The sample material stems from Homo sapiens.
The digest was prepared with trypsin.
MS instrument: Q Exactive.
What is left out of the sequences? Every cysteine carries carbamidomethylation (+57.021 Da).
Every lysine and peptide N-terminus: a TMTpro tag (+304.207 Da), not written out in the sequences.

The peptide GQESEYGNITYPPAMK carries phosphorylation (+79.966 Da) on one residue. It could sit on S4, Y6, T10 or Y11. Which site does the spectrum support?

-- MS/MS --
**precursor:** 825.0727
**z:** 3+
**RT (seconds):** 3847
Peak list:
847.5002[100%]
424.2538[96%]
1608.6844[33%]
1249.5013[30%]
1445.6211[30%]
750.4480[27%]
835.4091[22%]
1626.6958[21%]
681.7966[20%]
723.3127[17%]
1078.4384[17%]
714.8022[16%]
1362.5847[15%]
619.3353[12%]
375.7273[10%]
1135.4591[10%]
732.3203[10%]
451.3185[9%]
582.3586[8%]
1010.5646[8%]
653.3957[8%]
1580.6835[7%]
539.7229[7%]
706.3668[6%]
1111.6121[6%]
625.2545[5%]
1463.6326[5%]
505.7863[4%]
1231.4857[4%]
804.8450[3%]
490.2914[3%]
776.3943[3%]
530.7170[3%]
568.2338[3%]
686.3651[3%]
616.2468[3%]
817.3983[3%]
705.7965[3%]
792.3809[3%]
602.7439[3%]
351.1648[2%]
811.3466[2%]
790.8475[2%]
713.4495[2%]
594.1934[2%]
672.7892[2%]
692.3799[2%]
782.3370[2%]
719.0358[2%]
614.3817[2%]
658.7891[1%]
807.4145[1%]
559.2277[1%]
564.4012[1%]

The modified site is Y6, giving GQESEY(+79.97)GNITYPPAMK. It is Y6, and not S4, that fits b4 at 706.3668 and b5 at 835.4091. There is a fit between b6 at 1078.4384, b8 at 1249.5013 and b9 at 1362.5847 and Y6, and none between b6 at 1078.4384, b8 at 1249.5013 and b9 at 1362.5847 and T10. There is a fit between b6 at 1078.4384, b8 at 1249.5013 and b9 at 1362.5847 and Y6, and none between b6 at 1078.4384, b8 at 1249.5013 and b9 at 1362.5847 and Y11.

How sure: secure, 99%
Interpreted peaks:
mz,ion
847.50,y5
424.25,y5^2
1608.68,b11-18
1249.50,b8
1445.62,b10-18
750.45,y4
835.41,b5
1626.70,b11
1078.44,b6
1362.58,b9
619.34,b3
375.73,y4^2
1135.46,b7
451.32,y1
582.36,y2
1010.56,y6
653.40,y3
706.37,b4
1111.61,y7
1463.63,b10
505.79,y6^2
1231.49,b8-18
490.29,b2
817.40,b5-18
807.41,a5